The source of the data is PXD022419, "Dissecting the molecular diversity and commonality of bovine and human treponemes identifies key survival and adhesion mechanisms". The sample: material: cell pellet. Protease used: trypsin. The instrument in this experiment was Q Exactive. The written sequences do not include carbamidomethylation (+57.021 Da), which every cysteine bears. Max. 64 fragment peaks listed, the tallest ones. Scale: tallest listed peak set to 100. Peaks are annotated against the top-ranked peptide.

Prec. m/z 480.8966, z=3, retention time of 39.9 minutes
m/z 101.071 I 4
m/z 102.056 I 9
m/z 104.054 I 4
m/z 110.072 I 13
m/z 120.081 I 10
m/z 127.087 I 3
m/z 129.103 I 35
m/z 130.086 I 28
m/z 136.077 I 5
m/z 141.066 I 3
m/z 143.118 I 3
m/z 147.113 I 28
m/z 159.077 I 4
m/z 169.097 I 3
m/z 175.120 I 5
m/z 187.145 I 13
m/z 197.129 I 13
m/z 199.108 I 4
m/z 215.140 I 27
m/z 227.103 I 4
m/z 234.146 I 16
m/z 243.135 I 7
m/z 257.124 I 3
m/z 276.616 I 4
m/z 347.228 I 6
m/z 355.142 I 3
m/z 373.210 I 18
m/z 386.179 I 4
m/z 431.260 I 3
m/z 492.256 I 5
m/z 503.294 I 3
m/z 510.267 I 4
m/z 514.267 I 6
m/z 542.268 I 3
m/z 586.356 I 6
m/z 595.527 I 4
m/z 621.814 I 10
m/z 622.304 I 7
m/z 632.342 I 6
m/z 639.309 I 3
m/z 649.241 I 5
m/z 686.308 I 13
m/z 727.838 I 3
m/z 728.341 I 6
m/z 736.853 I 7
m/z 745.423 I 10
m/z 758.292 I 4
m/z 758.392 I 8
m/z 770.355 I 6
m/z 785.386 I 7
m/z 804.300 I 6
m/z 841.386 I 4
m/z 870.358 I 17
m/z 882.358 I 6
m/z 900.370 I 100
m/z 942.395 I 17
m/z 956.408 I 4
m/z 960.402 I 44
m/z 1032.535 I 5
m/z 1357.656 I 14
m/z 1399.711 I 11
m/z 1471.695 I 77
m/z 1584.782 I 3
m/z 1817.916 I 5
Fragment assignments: y1-H2O+ (129.103); y1+ (147.113); y1-NH3+ (130.086); a2+ (215.140); y3+ (373.210); immonium H (110.072); a1+ (102.056); b2+ (243.135); y6+ (770.355); y4-H2O+ (492.256); y7+ (841.386); immonium M (104.054); y8+ (956.408); y4+ (510.267); y5+ (639.309)
Proposed peptides: {"ELLEDAMEHPEK": "99%"}
Molecular formula: C61H97N15O23S | Theoretical neutral mass: 1439.6602 Da | Mass error: +5.4 ppm | Explained intensity: 27% | Source protein: Formate acetyltransferase (pflB, A0AAE6IX37) | Location: 700-711 | Observed mass: 1439.668 Da | Residues whose order the peaks leave open: E1-L2, L3-E4, P10-E11